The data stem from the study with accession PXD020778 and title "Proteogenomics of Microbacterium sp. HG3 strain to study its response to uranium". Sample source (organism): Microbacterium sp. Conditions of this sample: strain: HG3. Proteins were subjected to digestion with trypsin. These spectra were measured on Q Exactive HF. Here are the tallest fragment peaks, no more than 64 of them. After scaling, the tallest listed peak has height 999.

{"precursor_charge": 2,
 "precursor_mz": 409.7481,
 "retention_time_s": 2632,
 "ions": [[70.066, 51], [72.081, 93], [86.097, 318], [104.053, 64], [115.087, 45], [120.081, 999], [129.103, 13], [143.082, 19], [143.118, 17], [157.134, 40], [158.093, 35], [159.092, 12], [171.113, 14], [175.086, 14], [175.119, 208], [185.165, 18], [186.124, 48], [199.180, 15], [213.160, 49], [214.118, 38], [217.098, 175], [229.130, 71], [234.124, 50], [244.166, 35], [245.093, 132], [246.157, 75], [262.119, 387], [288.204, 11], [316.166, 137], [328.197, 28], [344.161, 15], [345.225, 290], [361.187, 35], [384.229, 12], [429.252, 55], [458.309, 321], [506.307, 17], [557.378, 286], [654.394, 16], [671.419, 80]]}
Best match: FNVLVAR
Estimated confidence: very high
Molecular formula: C38H63N11O9
Precursor mass error: +0.8 ppm
Cleavages seen: 6 of 6
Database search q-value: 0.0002
Protein: Leucine--tRNA ligase (leuS, A0A4Y4B777)
Residues: 723-729
Precursor neutral mass: 817.482 Da
Order not shown by the fragments: none
Ions assigned:
m/z 72.081: V immonium
m/z 86.097: L/I immonium
m/z 120.081: F immonium
m/z 143.118: internal VA-CO
m/z 158.093: y1-NH3
m/z 171.113: internal VA
m/z 175.119: y1
m/z 185.165: internal VL-CO
m/z 186.124: internal NV-CO
m/z 213.160: internal VL
m/z 214.118: internal NV
m/z 229.130: y2-NH3
m/z 234.124: a2
m/z 245.093: b2-NH3
m/z 246.157: y2
m/z 262.119: b2
m/z 328.197: y3-NH3
m/z 344.161: b3-NH3
m/z 345.225: y3
m/z 361.187: b3
m/z 458.309: y4
m/z 557.378: y5
m/z 654.394: y6-NH3
m/z 671.419: y6